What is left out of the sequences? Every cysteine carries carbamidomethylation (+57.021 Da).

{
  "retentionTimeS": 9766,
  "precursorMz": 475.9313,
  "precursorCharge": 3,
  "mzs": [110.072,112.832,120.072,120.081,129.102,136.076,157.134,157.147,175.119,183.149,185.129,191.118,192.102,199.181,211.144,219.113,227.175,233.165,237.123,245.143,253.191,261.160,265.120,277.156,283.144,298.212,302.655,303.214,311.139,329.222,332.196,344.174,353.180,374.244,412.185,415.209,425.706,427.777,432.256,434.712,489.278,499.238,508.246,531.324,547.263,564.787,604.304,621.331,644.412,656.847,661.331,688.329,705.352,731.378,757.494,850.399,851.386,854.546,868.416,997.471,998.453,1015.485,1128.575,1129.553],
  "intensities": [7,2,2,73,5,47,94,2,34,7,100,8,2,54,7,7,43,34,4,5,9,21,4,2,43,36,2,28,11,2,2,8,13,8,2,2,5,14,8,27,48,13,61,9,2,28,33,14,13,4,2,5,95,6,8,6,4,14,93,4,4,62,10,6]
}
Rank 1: IALLFYTDGEKR - almost certain, 99%
Molecular formula: C66H104N16O19; Monoisotopic mass: 1424.7664 Da; Explained intensity: 89%; Cleavages seen: 11 of 11; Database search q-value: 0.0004; Precursor neutral mass: 1424.772 Da
Peak assignments: Imm-F (120.081), Imm-Y (136.076), a2 (157.134), y1 (175.119), b2 (185.129), internal-LL-28 (199.181), internal-LL (227.175), internal-LF-28 (233.165), internal-YT-28 (237.123), y4^2 (245.143), internal-LF (261.160), internal-YT (265.120), internal-FY-28 (283.144), b3 (298.212), y5^2 (302.655), y2 (303.214), internal-FY (311.139), y6-18^2 (344.174), y6^2 (353.180), internal-LLF (374.244), internal-FYT (412.185), y7-18^2 (425.706), y3 (432.256), y7^2 (434.712), y4 (489.278), y8-18^2 (499.238), y8^2 (508.246), y9^2 (564.787), y5 (604.304), y10^2 (621.331), y11^2 (656.847), y6-17 (688.329), y6 (705.352), y7-18 (850.399), y7-17 (851.386), y7 (868.416), y8-18 (997.471), y8-17 (998.453), y8 (1015.485), y9 (1128.575)

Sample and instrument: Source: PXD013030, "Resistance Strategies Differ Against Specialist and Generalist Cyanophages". Conditions of this sample: organism: Synechococcus; treatment: cyanophage infection. Proteolysis: trypsin. Note that the data were acquired on Q Exactive with HCD fragmentation.